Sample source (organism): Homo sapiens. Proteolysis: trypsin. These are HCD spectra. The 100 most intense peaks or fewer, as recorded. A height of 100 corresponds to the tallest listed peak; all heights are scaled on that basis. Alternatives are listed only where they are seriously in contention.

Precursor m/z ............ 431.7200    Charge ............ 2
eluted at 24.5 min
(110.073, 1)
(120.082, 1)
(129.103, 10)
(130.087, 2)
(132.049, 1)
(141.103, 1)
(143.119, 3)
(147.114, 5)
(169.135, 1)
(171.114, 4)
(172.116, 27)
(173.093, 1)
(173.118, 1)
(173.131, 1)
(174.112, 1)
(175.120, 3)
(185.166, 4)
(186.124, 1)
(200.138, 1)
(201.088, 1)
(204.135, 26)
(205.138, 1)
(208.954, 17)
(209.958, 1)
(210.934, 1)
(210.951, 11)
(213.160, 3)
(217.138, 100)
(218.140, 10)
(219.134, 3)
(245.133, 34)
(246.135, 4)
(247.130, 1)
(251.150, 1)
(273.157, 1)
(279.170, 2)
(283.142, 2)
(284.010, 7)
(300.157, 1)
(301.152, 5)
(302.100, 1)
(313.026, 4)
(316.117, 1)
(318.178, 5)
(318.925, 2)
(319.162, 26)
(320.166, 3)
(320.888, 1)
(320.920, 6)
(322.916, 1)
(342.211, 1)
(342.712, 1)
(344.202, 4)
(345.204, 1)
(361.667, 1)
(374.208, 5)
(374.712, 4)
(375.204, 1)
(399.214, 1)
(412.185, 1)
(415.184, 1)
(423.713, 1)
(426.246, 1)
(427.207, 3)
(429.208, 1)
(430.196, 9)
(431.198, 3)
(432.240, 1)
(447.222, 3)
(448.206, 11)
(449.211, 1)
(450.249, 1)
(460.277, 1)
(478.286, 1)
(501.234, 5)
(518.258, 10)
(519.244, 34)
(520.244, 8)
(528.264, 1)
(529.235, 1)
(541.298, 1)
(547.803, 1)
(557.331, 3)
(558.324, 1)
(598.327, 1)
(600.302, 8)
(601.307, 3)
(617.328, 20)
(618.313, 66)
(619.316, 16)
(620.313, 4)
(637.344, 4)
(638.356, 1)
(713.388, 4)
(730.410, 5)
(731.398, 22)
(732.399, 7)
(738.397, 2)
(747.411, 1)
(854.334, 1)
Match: MLVAEN(+0.98)GK 99%
Bonds covered: 7 of 7
Protein match: Cyclin-D1-binding protein 1 (CCNDBP1, O95273)
Residues the ladder does not order: none
What each peak is:
129.10  y1-H2O
130.09  y1-NH3
143.12  int VA-CO
147.11  y1
171.11  int VA
173.09  int AE-CO
185.17  int LV-CO
186.12  y2-H2O
201.09  int AE
204.14  y2
205.14  y2 M+1
213.16  int LV
217.14  a2
218.14  a2 M+1
245.13  b2
246.14  b2 M+1
300.16  int VAE
301.15  y3-H2O
302.10  int EN(+0.98)G
316.12  int AEN(+0.98)
319.16  y3
320.17  y3 M+1
344.20  b3
345.20  b3 M+1
415.18  int VAEN(+0.98)
430.20  y4-H2O
431.20  y4-H2O M+1
448.21  y4
449.21  y4 M+1
501.23  y5-H2O
519.24  y5
520.24  y5 M+1
600.30  y6-H2O
601.31  y6-H2O M+1
618.31  y6
619.32  y6 M+1
713.39  y7-H2O
731.40  y7
732.40  y7 M+1